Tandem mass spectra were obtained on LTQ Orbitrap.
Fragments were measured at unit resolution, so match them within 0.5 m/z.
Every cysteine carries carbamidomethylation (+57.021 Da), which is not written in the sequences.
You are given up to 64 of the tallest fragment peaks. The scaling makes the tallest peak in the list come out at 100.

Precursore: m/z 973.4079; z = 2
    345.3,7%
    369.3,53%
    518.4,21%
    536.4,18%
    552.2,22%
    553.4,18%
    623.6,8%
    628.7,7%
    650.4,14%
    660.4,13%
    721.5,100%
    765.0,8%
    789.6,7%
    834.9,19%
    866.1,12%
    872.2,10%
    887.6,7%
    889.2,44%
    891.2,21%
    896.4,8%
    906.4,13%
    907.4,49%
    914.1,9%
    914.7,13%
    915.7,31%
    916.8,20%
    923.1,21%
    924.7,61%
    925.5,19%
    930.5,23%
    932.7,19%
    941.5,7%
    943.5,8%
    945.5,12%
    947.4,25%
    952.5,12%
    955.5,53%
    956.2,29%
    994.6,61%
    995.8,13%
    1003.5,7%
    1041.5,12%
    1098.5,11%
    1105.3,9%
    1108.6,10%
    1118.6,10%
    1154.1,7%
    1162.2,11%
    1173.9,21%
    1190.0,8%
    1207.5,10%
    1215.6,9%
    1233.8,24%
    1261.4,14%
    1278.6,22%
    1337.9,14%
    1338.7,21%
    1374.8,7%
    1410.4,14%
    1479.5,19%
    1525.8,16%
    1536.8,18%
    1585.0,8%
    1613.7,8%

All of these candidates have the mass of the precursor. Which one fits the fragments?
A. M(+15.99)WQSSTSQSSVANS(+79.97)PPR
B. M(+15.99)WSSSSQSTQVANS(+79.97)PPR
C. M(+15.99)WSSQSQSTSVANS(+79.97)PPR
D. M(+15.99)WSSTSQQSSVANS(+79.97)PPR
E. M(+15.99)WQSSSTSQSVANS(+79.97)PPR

M(+15.99)WSSTSQQSSVANS(+79.97)PPR, candidate D. In terms of matched b and y ions, the counts are 8 for A, 6 for B, 7 for C, 10 for D and 7 for E.

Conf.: confident, 98%
Annotation:
369.3	y3
518.4	y4-H2O
536.4	y4
623.6	y6-H3PO4
650.4	y5
721.5	y6
891.2	y16-H2O 2+
907.4	y8
924.7	precursor-H3PO4 2+
952.5	b8
994.6	y9
995.8	y9 isotope
1108.6	b10-H2O
1233.8	y11-NH3
1337.9	y12
1525.8	y14